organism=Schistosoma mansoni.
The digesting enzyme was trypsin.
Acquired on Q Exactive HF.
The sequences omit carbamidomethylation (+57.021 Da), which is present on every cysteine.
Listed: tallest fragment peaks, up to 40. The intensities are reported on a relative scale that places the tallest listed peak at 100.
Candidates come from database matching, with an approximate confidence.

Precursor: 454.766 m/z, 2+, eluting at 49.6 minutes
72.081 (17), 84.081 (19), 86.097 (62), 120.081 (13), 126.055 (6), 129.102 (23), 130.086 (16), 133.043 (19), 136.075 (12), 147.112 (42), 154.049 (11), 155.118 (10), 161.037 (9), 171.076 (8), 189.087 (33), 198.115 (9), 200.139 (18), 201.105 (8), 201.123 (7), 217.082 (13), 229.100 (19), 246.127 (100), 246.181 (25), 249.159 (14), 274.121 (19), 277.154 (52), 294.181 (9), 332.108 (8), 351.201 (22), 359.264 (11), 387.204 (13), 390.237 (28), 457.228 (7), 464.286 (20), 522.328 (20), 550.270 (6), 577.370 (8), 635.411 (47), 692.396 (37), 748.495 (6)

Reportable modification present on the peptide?
No, there is none to report.

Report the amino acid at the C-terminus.
Lysine, K.

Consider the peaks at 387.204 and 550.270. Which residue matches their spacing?
They sit 163.066 apart, and that matches tyrosine (Y) (residue mass 163.063).

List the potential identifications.
CILYIVK
Certainty: almost certain, 99%

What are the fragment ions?
246.13 [a2], 86.10 [L/I immonium], 277.15 [int(LY)], 635.41 [y5], 147.11 [y1], 390.24 [int(ILY)], 246.18 [y2], 129.10 [y1-H2O], 522.33 [y4], 274.12 [b2], 84.08 [K-NH3 immonium], 133.04 [a1], 72.08 [V immonium], 130.09 [y1-NH3], 249.16 [int(LY-CO)], 387.20 [b3], 136.08 [Y immonium], 359.26 [y3], 550.27 [b4], 748.50 [y6]
Further peaks fit a co-eluting peptide: SEDILGFK [z=2] - 217.08 [b2], 294.18 [y2], 332.11 [b3], 351.20 [y3], 464.29 [y4], 577.37 [y5], 692.40 [y6]